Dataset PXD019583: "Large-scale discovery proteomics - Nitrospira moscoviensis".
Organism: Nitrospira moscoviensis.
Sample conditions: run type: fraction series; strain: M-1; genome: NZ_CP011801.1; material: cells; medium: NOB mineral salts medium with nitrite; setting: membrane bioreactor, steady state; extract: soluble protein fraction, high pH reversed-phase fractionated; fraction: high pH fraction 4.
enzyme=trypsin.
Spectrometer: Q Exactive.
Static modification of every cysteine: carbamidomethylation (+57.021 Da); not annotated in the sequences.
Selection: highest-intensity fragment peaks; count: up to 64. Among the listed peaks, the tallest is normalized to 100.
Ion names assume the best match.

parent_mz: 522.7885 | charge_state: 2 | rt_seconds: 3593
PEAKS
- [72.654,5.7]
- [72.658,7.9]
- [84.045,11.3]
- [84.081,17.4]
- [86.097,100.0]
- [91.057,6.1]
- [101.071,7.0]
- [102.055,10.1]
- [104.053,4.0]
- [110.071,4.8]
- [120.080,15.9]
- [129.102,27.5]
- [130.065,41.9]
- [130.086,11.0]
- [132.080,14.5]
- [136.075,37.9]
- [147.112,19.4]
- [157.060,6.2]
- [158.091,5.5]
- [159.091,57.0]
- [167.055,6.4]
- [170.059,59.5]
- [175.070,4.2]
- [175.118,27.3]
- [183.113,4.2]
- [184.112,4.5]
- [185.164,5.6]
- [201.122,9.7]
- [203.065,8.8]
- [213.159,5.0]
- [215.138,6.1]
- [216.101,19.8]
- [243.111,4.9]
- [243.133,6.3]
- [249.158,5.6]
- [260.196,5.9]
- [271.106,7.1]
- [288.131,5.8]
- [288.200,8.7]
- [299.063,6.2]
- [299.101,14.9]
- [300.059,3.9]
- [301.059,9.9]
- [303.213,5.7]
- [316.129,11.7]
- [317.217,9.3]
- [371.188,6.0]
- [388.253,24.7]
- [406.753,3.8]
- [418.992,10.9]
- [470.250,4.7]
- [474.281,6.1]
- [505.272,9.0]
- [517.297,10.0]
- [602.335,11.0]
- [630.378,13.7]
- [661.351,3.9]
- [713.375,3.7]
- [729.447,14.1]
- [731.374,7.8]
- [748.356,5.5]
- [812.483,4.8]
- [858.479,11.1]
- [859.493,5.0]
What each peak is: 86.097 immonium L/I, 159.091 immonium W, 129.102 y1-H2O+, 388.253 y4+, 147.112 y1+, 84.081 immonium K-NH3, 729.447 y7+, 630.378 y6+, 316.129 b2+, 84.045 immonium E-H2O, 130.086 y1-NH3+, 102.055 immonium E, 517.297 y5+, 317.217 y3+, 371.188 internal LEAG, 260.196 y2+, 288.131 a2+
Leading candidate: WEVLEAGLK
Match probability: 99%
Theoretical neutral mass: 1043.5651 Da
Explained intensity: 43%
Backbone bonds with an ion: 7 of 8
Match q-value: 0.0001
Protein match: Methionine synthase (metH, A0A0K2GCU2)
Location: 442-450
Protein's organism: Nitrospira moscoviensis
Precursor neutral mass: 1043.562 Da
Order taken from the database: W1-E2